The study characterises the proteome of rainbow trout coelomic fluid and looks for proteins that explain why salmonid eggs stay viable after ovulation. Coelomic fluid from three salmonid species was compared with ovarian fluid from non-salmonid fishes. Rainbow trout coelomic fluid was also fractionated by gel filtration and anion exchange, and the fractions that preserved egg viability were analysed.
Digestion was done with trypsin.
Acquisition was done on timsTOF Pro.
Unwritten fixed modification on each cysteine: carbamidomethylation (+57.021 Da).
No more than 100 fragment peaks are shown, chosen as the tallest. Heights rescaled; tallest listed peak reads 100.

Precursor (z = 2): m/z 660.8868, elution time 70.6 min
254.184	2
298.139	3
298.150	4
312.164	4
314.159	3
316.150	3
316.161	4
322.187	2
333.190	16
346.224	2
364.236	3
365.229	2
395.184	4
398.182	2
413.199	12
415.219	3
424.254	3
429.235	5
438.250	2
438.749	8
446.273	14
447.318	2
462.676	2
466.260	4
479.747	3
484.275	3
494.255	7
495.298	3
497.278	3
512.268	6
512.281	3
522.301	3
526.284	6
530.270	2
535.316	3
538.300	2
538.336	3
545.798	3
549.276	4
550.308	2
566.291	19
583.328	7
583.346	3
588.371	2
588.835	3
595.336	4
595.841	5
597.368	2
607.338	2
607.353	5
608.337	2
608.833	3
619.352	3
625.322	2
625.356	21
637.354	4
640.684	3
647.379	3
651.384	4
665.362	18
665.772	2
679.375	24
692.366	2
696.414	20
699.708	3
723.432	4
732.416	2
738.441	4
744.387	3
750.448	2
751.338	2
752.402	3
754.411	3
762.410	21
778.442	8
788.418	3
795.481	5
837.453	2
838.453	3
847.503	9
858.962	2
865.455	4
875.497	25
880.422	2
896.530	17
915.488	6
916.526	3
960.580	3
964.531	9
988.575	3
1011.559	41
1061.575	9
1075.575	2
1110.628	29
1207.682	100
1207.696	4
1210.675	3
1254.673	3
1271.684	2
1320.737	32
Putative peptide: IPVDTVLHIWK
Posterior probability: 0.99
Other contenders: n/a
Calculated mass: 1319.7602 Da
Precursor error: -0.8 ppm
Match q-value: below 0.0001
Precursor neutral mass: 1319.759 Da
Peak assignments:
y2: 333.190
y3: 446.273
y4: 583.328
y5: 696.414
y6: 795.481
y7: 896.530
y8: 1011.559
y9: 1110.628
y10: 1207.682
b5: 526.284
b6: 625.356
b7: 738.441
b8: 875.497
b8++: 438.250
b9: 988.575
y2-NH3: 316.161
y8-H2O++: 497.278
y10-H2O++: 595.336
b6-H2O: 607.338
a8: 847.503
a9: 960.580
internal-VDT-H2O: 298.139
internal-VDT: 316.150
internal-PVDT: 413.199
internal-VDTV: 415.219
internal-DTVL: 429.235
internal-PVDTV: 512.268
internal-LHIW: 550.308
y10-H2O++ 13C: 595.841